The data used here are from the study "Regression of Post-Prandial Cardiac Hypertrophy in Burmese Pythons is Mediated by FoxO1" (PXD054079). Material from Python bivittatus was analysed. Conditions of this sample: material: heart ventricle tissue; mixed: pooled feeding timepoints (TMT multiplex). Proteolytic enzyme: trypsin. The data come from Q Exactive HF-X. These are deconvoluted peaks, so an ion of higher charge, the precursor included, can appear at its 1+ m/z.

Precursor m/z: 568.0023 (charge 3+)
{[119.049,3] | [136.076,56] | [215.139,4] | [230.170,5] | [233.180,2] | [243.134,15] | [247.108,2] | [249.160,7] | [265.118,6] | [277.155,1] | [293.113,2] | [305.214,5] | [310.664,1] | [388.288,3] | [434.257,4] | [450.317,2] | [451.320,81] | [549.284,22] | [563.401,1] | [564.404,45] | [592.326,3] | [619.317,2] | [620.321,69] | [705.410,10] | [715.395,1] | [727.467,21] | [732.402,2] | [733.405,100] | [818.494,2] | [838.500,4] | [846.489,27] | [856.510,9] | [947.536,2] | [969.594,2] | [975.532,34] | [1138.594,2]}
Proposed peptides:
1. (tmtpro)-EDAILEYLK(tmtpro), very strong, 99%
Modified residues: a TMTpro tag on the N-terminus and a TMTpro tag on K9; Chemical formula: C66[13C]14H130N12[15N]4O23; Matched intensity: 96%; Protein match: Moesin (MSN, A0A9F2WEY8); Location: 174-182; Taxon: Python bivittatus; Neutral mass: 1700.985 Da
Labelled peaks: 136.076 -> Y immonium; 215.139 -> int. LE-CO; 243.134 -> int. LE; 249.160 -> int. YL-CO; 265.118 -> int. EY-CO; 277.155 -> int. YL; 293.113 -> int. EY; 305.214 -> intact tag; 434.257 -> b1; 451.320 -> y1; 549.284 -> b2; 564.404 -> y2; 592.326 -> a3; 620.321 -> b3; 705.410 -> a4; 715.395 -> b4-H2O; 727.467 -> y3; 733.405 -> b4; 818.494 -> a5; 838.500 -> y4-H2O; 846.489 -> b5; 856.510 -> y4; 947.536 -> a6; 969.594 -> y5; 975.532 -> b6; 1138.594 -> b7